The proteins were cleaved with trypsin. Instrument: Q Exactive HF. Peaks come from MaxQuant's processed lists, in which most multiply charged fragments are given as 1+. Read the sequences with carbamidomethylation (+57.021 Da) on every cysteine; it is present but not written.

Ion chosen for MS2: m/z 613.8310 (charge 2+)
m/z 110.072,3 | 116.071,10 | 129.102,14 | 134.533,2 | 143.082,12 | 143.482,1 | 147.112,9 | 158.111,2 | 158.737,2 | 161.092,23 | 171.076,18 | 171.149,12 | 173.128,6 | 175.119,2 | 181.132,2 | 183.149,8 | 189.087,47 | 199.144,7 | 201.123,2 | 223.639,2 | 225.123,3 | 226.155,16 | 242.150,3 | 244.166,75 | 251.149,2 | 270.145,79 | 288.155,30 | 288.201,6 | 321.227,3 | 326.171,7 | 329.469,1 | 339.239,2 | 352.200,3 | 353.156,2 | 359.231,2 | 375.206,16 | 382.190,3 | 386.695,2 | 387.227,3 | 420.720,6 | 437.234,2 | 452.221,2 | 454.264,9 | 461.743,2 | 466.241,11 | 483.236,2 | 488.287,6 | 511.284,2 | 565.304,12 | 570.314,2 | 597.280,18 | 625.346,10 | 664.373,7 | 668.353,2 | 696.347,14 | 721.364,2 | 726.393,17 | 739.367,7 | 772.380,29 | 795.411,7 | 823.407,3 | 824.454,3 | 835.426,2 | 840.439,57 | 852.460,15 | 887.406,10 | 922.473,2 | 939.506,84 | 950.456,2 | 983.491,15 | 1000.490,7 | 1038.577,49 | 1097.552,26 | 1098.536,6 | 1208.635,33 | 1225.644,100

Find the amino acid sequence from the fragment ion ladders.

In neutral form, the 2+ precursor at m/z 613.8310 has a mass of 1225.647 Da.

y series, C-terminal residue first, counted from water plus a proton (19.018):
y1 147.112: +128.094 = K
y2 244.166: +97.054 = P
y3 375.206: +131.040 = M
y4 488.287: +113.081 = L/I
y5 625.346: +137.059 = H
y6 726.393: +101.047 = T
y7 840.439: +114.046 = N
y8 939.506: +99.067 = V
y9 1038.577: +99.071 = V
The last y ion falls 188.08 short of MH+, which corresponds to a gap that could be G + M, or S + T

Series: b; read from: N-terminus; start: a proton (1.007):
b2 189.087: +188.080 = a gap that could be G + M, or S + T
b3 288.155: +99.068 = V
b4 387.227: +99.072 = V
b ion 739.367: +352.140 = an open gap
b ion 852.460: +113.093 = L/I
b ion 983.491: +131.031 = M
From the final b ion to the full peptide (MH+, water subtracted): 225.15 = a gap that could be K + P

Result: (188.080 Da)VVNTHLMPK, incomplete where a mass is shown. Each L may be isoleucine.

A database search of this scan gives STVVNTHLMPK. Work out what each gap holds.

The gap of 188.080 is ST, calculated 188.080.
Calculated mass 1225.649 Da; observed 1225.647 Da.

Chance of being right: 99%
Fragment ions:
| m/z | ion |
|---|---|
| 147.112 | y1 |
| 244.166 | y2 |
| 375.206 | y3 |
| 488.287 | y4 |
| 625.346 | y5 |
| 726.393 | y6 |
| 840.439 | y7 |
| 420.720 | y7++ |
| 939.506 | y8 |
| 1038.577 | y9 |
| 570.314 | y10++ |
| 189.087 | b2 |
| 288.155 | b3 |
| 387.227 | b4 |
| 739.367 | b7 |
| 852.460 | b8 |
| 983.491 | b9 |
| 129.102 | y1-H2O |
| 226.155 | y2-H2O |
| 823.407 | y7-NH3 |
| 922.473 | y8-NH3 |
| 461.743 | y8-NH3++ |
| 511.284 | y9-NH3++ |
| 171.076 | b2-H2O |
| 270.145 | b3-H2O |
| 721.364 | b7-H2O |
| 835.426 | b8-NH3 |
| 161.092 | a2 |
| 359.231 | a4 |
| 824.454 | a8 |
| 171.149 | int. VV-CO |
| 173.128 | int. TV-CO |
| 199.144 | int. VV |
| 201.123 | int. TV |
| 251.149 | int. HL |
| 353.156 | int. NTH |
| 382.190 | int. HLM |
| 452.221 | int. VNTH |
| 466.241 | int. NTHL |
| 483.236 | int. THLM |
| 110.072 | imm(H) |